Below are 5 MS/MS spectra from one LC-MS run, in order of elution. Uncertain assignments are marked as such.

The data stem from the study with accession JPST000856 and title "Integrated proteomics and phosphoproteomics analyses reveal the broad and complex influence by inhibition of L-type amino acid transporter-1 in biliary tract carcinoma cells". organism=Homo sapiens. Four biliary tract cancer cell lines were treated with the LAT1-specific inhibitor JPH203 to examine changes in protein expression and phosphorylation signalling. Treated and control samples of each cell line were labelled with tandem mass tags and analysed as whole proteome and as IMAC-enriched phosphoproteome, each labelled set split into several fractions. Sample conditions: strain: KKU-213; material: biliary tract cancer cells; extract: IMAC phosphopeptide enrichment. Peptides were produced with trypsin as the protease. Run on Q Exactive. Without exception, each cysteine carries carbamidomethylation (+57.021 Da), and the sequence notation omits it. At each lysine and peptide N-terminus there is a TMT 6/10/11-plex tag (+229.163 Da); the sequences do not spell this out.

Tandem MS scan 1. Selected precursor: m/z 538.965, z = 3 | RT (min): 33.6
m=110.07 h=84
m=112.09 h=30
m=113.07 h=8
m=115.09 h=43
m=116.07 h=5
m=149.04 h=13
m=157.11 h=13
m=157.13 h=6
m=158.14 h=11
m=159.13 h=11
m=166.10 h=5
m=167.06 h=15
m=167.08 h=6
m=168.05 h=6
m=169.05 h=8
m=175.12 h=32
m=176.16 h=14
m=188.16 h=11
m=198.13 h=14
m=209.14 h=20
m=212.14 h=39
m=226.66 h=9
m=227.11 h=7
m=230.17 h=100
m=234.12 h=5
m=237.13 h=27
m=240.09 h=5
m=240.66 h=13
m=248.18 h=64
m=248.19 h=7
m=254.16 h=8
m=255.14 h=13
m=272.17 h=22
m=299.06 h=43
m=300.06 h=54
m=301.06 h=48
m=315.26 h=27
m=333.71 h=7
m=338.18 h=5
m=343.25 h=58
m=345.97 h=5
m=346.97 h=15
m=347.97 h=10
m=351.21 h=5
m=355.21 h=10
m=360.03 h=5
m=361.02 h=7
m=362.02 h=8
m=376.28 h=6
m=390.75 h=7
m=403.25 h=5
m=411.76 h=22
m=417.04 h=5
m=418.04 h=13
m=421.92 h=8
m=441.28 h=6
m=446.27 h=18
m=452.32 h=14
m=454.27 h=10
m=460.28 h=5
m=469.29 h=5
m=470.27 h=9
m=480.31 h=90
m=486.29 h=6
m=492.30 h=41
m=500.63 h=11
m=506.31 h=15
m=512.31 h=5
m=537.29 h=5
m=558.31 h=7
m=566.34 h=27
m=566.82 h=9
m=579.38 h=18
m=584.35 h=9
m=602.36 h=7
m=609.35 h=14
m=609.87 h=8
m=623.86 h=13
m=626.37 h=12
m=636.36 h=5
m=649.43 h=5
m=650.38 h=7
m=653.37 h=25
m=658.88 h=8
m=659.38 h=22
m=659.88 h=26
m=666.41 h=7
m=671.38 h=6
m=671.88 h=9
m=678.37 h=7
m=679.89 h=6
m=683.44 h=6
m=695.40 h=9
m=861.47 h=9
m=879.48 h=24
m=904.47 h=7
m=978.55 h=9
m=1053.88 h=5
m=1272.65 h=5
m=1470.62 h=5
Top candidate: IHVSRS(ph)PTRPR (confidence 0.99)
Formula: C63[13C]4H117N23[15N]O20P
Calculated monoisotopic mass: 1613.8718 Da
Protein: Zinc finger protein 672 (ZNF672, Q499Z4)
Protein positions: 184-194
Peak annotations: 110.07 immonium H | 112.09 immonium R-17 | 157.11 y1-18 | 175.12 y1 | 230.17 intact tag | 240.66 b2^2 | 254.16 y2-18 | 255.14 y2-17 | 272.17 y2 | 315.26 a1 | 333.71 b4^2 | 343.25 b1 | 355.21 int. PTR | 403.25 b5-17^2 | 411.76 b5^2 | 446.27 b6-98^2 | 452.32 a2 | 480.31 b2 | 506.31 precursor-98^3 | 579.38 b3 | 609.35 y5-17 | 626.37 y5 | 666.41 b4 | 695.40 y6-98

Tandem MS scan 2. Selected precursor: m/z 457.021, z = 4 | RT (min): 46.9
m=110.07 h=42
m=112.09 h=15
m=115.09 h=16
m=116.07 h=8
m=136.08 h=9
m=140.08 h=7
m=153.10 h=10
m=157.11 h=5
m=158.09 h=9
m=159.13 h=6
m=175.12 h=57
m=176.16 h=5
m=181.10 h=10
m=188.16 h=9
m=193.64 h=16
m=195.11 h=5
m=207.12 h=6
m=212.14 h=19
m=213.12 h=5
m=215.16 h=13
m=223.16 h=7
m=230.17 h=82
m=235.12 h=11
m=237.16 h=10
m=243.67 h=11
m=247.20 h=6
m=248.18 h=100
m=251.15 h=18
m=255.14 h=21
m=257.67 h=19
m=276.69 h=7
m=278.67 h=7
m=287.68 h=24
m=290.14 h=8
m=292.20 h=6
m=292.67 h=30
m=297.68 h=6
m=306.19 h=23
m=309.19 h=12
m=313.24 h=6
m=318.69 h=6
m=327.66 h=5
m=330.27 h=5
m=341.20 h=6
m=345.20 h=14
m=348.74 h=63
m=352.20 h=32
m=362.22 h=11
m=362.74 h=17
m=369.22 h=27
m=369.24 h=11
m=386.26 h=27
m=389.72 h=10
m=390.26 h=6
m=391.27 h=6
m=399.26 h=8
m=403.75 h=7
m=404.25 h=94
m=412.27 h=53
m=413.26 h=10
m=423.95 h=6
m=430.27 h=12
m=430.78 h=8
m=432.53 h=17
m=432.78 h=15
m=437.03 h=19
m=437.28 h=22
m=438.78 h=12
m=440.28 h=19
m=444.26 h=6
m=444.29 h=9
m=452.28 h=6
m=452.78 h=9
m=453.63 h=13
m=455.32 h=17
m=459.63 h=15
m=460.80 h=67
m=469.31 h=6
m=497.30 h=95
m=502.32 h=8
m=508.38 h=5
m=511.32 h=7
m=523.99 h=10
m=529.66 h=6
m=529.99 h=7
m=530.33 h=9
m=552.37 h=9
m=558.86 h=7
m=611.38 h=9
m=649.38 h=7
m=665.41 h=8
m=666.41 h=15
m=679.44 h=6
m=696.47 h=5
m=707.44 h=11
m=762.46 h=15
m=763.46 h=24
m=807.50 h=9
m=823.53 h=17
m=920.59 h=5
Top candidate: RAGPLT(ph)PPKPPR (confidence 0.99)
Formula: C74[13C]8H140N21[15N]2O21P
Calculated monoisotopic mass: 1824.0541 Da
Protein: Disks large homolog 5 (DLG5, Q8TDM6)
Protein positions: 1006-1017
Peak annotations: 112.09 immonium R-17 | 157.11 y1-18 | 158.09 y1-17 | 175.12 y1 | 193.64 b1^2 | 230.17 intact tag | 255.14 y2-17 | 257.67 b3^2 | 297.68 b4-17^2 | 306.19 b4^2 | 352.20 y3-17 | 362.74 b5^2 | 369.22 y3 | 403.75 y5-17^2 | 404.25 b6-98^2 | 412.27 y5^2 | 432.53 precursor-98^4 | 432.78 precursor-98^4 M+1 | 440.28 b2-17 | 452.28 y6-17^2 | 452.78 b7-98^2 | 460.80 y6^2 | 497.30 b3-17 | 502.32 y7-98^2 | 552.37 int. PPK | 558.86 y8-98^2 | 611.38 b4 | 707.44 b5-17 | 807.50 b6-98 | 823.53 y5 | 920.59 y6

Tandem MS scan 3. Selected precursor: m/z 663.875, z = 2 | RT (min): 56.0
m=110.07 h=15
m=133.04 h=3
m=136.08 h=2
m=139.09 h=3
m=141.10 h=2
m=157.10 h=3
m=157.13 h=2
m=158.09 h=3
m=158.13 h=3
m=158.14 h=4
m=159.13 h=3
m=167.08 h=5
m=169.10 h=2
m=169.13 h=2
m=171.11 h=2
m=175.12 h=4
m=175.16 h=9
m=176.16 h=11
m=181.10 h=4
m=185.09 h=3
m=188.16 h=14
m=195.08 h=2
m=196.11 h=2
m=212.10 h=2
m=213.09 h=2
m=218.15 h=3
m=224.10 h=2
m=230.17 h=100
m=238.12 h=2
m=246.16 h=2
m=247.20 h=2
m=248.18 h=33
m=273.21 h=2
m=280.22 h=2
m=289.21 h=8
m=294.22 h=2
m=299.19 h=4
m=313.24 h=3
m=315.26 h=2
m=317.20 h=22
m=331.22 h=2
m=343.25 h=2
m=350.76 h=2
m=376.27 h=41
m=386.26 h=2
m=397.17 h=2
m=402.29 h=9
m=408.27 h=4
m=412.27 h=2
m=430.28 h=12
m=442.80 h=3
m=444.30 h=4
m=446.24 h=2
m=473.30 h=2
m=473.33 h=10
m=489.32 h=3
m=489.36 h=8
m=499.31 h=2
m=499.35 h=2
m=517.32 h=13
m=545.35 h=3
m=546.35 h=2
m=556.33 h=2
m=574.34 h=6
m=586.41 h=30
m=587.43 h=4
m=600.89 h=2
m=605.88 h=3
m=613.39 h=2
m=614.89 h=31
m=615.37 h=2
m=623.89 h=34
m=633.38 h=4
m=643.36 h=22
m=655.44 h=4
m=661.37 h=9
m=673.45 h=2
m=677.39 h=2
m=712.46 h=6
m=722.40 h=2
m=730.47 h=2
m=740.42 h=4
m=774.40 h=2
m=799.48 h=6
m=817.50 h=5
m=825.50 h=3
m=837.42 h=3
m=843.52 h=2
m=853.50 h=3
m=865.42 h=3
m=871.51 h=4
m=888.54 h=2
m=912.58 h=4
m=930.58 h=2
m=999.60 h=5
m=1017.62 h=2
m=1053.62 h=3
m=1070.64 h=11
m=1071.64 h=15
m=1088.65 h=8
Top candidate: SLSGS(ph)PLK (confidence 0.98)
Formula: C50[13C]8H102N11[15N]2O19P
Calculated monoisotopic mass: 1325.7362 Da
Protein: Tyrosine-protein kinase BAZ1B (BAZ1B, Q9UIG0)
Protein positions: 345-352
Peak annotations: 230.17 intact tag | 289.21 a1 | 317.20 b1 | 376.27 y1 | 402.29 a2 | 412.27 b2-18 | 430.28 b2 | 489.32 a3 | 489.36 y2 | 499.31 b3-18 | 517.32 b3 | 546.35 a4 | 556.33 b4-18 | 574.34 b4 | 586.41 y3 | 614.89 precursor-98^2 | 643.36 b5-98 | 655.44 y4-98 | 712.46 y5-98 | 740.42 b6-98 | 799.48 y6-98 | 853.50 b7-98 | 912.58 y7-98

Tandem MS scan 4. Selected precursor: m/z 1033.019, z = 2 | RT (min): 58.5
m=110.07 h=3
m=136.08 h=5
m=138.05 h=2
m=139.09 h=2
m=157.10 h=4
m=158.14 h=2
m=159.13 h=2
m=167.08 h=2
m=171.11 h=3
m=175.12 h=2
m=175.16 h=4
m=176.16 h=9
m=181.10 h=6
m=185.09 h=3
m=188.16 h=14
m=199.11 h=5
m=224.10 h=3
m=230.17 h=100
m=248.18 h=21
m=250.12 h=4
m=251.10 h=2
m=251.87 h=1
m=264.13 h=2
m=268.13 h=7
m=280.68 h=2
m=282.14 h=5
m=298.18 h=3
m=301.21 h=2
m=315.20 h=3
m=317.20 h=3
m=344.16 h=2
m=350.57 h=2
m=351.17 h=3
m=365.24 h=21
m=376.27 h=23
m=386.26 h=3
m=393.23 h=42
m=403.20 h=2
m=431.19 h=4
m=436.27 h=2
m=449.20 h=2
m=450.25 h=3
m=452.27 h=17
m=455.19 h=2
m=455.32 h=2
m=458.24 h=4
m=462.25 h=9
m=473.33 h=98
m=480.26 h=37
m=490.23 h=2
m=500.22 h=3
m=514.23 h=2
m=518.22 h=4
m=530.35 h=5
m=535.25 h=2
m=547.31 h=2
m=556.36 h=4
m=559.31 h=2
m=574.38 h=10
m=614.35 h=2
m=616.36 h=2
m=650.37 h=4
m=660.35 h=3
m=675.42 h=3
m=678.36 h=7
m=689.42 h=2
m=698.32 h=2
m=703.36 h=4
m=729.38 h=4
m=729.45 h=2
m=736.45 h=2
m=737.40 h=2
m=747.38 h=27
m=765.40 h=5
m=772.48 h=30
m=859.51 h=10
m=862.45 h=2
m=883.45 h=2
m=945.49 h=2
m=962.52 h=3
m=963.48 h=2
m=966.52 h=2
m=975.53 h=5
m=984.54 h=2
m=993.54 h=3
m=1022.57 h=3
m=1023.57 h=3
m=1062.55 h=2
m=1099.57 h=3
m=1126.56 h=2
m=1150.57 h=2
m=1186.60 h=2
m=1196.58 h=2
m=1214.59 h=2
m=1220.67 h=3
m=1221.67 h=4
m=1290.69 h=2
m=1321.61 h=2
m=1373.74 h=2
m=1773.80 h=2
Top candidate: YSPTS(ph)PTYSPTTPK (confidence 0.50); alternatively YSPTSPT(ph)YSPTTPK (confidence 0.35); alternatively YSPTSPTYS(ph)PTTPK (confidence 0.10)
The peaks do not settle the modification site.
Protein: DNA-directed RNA polymerase II subunit RPB1 (POLR2A, P24928)
Protein positions: 1874-1887
Peak annotations (first sequence): 136.08 immonium Y | 157.10 int. SP-28 | 167.08 int. SP-18 | 171.11 int. PT-28 | 181.10 int. PT-18 | 185.09 int. SP | 199.11 int. PT | 230.17 intact tag | 251.10 int. YS | 365.24 a1 | 376.27 y1 | 393.23 b1 | 449.20 int. PTYS | 452.27 a2 | 455.32 y2-18 | 462.25 b2-18 | 473.33 y2 | 480.26 b2 | 556.36 y3-18 | 559.31 b3-18 | 574.38 y3 | 650.37 a4 | 660.35 b4-18 | 675.42 y4 | 678.36 b4 | 747.38 b5-98 | 772.48 y5 | 859.51 y6 | 945.49 b7-98 | 1022.57 y7 | 1023.57 y7 M+1 | 1220.67 y9 | 1221.67 y9 M+1

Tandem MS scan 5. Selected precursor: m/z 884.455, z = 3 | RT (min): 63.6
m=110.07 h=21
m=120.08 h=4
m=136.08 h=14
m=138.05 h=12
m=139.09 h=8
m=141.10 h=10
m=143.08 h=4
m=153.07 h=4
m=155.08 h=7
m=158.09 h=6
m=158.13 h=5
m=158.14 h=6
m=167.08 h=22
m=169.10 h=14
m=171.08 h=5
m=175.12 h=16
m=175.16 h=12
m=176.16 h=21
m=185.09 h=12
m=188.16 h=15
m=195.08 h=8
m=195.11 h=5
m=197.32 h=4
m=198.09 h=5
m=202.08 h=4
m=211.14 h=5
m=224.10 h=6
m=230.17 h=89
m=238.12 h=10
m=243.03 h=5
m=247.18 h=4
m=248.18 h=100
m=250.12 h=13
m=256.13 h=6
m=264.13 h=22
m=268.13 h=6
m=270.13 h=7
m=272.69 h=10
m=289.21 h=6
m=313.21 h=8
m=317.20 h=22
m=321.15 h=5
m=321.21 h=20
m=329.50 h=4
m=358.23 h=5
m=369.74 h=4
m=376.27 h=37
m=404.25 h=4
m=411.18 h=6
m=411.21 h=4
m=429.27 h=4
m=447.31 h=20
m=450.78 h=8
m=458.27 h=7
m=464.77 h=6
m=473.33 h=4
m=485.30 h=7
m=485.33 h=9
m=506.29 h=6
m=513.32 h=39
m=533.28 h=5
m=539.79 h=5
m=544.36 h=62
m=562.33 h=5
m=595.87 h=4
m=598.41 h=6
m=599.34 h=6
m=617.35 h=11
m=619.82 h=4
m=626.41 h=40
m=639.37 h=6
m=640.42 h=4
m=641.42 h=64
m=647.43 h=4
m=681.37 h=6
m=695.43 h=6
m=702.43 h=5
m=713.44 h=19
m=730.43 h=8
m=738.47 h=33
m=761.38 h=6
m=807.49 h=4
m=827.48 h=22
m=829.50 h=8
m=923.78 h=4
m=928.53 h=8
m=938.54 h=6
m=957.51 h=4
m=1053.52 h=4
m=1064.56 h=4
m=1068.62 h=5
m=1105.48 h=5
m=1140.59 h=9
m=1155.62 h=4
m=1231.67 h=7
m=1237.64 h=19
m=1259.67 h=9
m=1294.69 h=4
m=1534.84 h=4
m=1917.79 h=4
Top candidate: SPVLSNTTTEPASTMS(ph)PPPAK (confidence 0.95)
Formula: C106[13C]8H190N25[15N]2O40PS
Calculated monoisotopic mass: 2650.3331 Da
Protein: Ubiquitin carboxyl-terminal hydrolase 36 (USP36, Q9P275)
Protein positions: 667-687
Peak annotations: 230.17 intact tag | 238.12 int. PAS-18 | 256.13 int. PAS | 272.69 y3^2 | 289.21 a1 | 317.20 b1 | 321.21 y4^2 | 369.74 y5^2 | 376.27 y1 | 404.25 y6-98^2 | 447.31 y2 | 485.33 a3 | 513.32 b3 | 544.36 y3 | 598.41 a4 | 626.41 b4 | 641.42 y4 | 695.43 b5-18 | 713.44 b5 | 738.47 y5 | 807.49 y6-98 | 827.48 b6 | 928.53 b7 | 938.54 y7-98 | 1231.67 a10 | 1259.67 b10